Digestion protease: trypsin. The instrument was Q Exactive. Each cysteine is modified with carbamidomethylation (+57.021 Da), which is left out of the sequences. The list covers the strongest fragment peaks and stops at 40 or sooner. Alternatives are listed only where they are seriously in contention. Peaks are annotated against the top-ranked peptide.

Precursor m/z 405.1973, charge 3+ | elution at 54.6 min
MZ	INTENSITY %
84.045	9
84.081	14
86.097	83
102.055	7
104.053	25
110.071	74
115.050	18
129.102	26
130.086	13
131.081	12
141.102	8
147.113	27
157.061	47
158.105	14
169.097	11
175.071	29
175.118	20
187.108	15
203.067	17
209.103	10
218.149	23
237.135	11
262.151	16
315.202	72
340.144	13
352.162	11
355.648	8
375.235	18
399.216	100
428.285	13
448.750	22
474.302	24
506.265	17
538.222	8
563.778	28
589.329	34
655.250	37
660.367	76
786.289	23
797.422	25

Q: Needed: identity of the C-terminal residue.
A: R, that is, arginine.

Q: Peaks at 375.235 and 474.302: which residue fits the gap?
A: The spacing comes out at 99.067. That corresponds to valine (V), residue mass 99.068.

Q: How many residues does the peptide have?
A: The peptide is 11 residues long.

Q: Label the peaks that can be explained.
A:
mz,ion
175.118,y1
262.151,y2
375.235,y3
474.302,y4
589.329,y5
660.367,y6
797.422,y7
399.216,y7 2+
448.750,y8 2+
506.265,y9 2+
563.778,y10 2+
203.067,b2
175.071,a2
209.103,internal HA
237.135,internal VH
352.162,internal DVH
86.097,immonium L/I
110.071,immonium H

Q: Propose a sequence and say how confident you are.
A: {"SDDVHADVLSR": 0.99}
Likely interfering peptide: AMHEGEMLPAK (3+), giving y1 147.113, y2 218.149, y3 315.202, b3 340.144, y4 428.285, b6 655.250, b7 786.289